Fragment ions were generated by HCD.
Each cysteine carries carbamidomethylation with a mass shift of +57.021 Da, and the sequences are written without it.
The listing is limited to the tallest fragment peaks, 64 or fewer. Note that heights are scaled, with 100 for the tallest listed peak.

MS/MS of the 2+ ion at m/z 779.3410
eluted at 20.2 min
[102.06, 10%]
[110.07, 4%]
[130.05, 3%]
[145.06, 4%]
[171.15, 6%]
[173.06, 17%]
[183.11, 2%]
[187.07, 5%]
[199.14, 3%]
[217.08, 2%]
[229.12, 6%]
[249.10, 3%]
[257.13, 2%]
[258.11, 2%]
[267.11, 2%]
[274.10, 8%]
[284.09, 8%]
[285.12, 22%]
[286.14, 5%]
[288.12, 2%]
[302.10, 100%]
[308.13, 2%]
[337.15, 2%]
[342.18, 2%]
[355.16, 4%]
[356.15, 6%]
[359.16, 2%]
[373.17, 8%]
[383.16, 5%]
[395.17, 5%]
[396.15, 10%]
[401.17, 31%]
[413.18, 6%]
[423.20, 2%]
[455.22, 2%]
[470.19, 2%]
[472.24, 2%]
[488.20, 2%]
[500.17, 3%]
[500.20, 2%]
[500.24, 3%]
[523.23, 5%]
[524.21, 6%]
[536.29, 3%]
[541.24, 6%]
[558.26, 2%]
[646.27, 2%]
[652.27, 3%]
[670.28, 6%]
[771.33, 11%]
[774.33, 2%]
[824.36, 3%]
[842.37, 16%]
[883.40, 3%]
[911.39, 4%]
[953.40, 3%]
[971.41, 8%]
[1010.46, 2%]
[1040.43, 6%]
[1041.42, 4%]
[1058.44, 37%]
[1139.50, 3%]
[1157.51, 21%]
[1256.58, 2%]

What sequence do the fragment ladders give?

The precursor's neutral mass is 1556.667 Da, given m/z 779.3410 and charge 2+.

y series read C-terminus first; origin at water plus a proton (19.018):
y2 285.12: +266.10 = perhaps E + H (order unknown)
y3 413.18: +128.06 = Q
y4 541.24: +128.06 = Q
y5 670.28: +129.04 = maybe E
y6 771.33: +101.05 = T
y7 842.37: +71.04 = A
y8 971.41: +129.04 = E
y9 1058.44: +87.03 = S
y10 1157.51: +99.07 = V
y11 1256.58: +99.07 = V
MH+ exceeds the last y ion by 301.09, corresponding to perhaps D + W (order unknown)

b series from the N-terminal end, starting value H+ (1.007):
b2 173.06: +172.05 = perhaps D + G (order unknown)
b3 302.10: +129.04 = E
b4 401.17: +99.07 = V
b5 500.24: +99.07 = V

That gives {172.05}EVVSEAT{129.04}QQ{266.10}; these steps do not settle the rest.

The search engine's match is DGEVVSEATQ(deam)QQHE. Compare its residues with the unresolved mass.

172.05: DG, 172.048 by calculation
129.04: Q(deam), 129.043 by calculation
266.10: HE, 266.102 by calculation
Whole peptide: calculated 1556.659 Da, measured 1556.667.

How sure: 99%
Marked peaks: immonium E 102.06; immonium H 110.07; y(1)-H2O 130.05; a(2) 145.06; int. VV-CO 171.15; b(2) 173.06; int. GE 187.07; int. VV 199.14; int. SE 217.08; int. EV 229.12; int. QQ 257.13; int. Q(deam)Q 258.11; y(2)-H2O 267.11; a(3) 274.10; b(3)-H2O 284.09; y(2) 285.12; int. GEV 286.14; int. SEA 288.12; b(3) 302.10; int. TQ(deam)Q 359.16; a(4) 373.17; b(4)-H2O 383.16; y(3)-H2O 395.17; y(3)-NH3 396.15; b(4) 401.17; y(3) 413.18; a(5) 472.24; b(5) 500.24; y(4)-H2O 523.23; y(4)-NH3 524.21; y(4) 541.24; y(5)-H2O 652.27; y(5) 670.28; y(6) 771.33; y(7)-H2O 824.36; y(7) 842.37; y(8)-H2O 953.40; y(8) 971.41; y(9)-H2O 1040.43; y(9)-NH3 1041.42; y(9) 1058.44; y(10)-H2O 1139.50; y(10) 1157.51; y(11) 1256.58